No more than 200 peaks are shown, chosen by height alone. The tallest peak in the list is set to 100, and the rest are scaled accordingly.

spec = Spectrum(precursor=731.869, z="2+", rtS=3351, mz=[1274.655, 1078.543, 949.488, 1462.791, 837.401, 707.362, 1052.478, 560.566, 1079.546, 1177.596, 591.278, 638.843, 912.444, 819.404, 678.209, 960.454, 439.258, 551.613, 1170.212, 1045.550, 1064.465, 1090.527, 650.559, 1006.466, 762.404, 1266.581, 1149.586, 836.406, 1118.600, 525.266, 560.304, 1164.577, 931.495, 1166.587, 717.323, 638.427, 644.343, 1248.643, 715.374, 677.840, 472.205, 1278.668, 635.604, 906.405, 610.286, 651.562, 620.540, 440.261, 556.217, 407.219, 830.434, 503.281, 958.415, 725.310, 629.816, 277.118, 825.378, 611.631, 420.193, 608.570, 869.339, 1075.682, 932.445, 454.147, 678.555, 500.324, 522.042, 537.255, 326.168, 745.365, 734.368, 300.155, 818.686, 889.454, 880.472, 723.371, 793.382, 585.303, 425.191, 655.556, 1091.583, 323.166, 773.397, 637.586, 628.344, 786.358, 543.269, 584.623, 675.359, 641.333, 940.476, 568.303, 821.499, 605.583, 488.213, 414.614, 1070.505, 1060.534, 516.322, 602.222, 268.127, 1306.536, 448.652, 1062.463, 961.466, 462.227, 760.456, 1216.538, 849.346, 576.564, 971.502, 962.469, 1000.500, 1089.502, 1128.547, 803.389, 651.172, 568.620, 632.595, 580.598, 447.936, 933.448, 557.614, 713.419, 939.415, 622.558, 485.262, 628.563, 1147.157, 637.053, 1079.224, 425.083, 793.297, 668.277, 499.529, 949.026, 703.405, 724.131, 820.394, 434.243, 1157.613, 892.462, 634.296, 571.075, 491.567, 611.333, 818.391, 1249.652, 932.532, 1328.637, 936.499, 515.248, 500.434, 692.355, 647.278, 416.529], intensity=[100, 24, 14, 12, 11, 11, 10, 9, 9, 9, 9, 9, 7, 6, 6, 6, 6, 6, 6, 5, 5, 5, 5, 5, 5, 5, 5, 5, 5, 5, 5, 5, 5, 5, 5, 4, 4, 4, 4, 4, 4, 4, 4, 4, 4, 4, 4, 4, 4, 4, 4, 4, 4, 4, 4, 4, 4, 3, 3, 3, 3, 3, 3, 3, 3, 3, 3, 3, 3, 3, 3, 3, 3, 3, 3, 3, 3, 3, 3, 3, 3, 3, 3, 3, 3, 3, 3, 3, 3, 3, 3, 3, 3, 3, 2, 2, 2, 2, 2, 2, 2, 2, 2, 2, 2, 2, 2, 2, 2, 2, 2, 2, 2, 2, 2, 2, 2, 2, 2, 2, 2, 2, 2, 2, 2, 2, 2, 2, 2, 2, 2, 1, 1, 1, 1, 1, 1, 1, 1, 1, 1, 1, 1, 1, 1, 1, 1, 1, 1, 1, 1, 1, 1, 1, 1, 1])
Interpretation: STPVELEFGQVEK
ID confidence: 99%
Lower-ranked matches: none close
Elemental formula: C65H103N15O23 | Intensity explained: 34% | Observed mass: 1461.723 Da | Stretches of unproven order: S1-T2, Q10-K13
Marked peaks:
b3-H2O	268.127
internal PVE	326.168
y4-H2O	485.262
y4	503.281
y5-NH3	543.269
y5	560.304
y6	707.362
p-NH3++	723.371
y7-H2O	818.391
y7	836.406
y8-H2O	931.495
y8-NH3	932.445
y8-NH3 isotope	933.448
y8	949.488
b9	960.454
b9 isotope	961.466
b9 2nd isotope	962.469
y9-H2O	1060.534
b10-H2O	1070.505
y9	1078.543
y9 isotope	1079.546
y10	1177.596
y11	1274.655

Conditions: Protease: trypsin. The data come from timsTOF Pro.